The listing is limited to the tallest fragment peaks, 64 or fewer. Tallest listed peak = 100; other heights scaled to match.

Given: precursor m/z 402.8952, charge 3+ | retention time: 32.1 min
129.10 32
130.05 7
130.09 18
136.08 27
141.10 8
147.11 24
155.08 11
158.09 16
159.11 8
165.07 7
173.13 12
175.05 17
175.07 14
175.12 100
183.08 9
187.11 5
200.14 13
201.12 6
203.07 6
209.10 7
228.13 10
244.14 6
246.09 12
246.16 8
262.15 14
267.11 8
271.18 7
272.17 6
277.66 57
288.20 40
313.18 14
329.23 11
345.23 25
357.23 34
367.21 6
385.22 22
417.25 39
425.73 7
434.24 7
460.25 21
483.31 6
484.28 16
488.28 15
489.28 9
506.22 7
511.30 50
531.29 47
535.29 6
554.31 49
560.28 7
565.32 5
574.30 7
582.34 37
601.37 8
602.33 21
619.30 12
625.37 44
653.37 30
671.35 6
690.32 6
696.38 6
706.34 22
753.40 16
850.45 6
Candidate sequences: {"RSLPGAAHELR": "99%"}
Modified residues: none | Chemical formula: C51H87N19O15 | Source protein: Very long-chain specific acyl-CoA dehydrogenase, mitochondrial (A0A8R2LU12) | Organism: Bombyx mori | Precursor neutral mass: 1205.664 Da
Explained peaks: int. PG 155.08 | y1-NH3+ 158.09 | int. SL-CO 173.13 | y1+ 175.12 | int. SL 201.12 | int. AH 209.10 | b2+ 244.14 | int. HE 267.11 | y2-NH3+ 271.18 | y4++ 277.66 | y2+ 288.20 | y5++ 313.18 | a3+ 329.23 | b3+ 357.23 | y3+ 417.25 | y8++ 425.73 | a5+ 483.31 | b5+ 511.30 | y4+ 554.31 | b6-NH3+ 565.32 | b6+ 582.34 | b7+ 653.37 | y6+ 696.38 | y7+ 753.40 | y8+ 850.45

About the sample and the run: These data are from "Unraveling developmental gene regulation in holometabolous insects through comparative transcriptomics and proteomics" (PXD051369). Origin (species): Bombyx mori. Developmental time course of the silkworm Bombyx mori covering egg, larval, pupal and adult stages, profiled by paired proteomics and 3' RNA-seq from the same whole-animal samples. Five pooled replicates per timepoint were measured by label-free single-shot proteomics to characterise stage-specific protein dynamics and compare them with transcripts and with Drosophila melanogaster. Conditions of this sample: material: whole animal; time: pupa, day 3 post-pupation; stage: pupa. Protein digestion was performed with trypsin. Measured on Orbitrap Exploris 480 (HCD).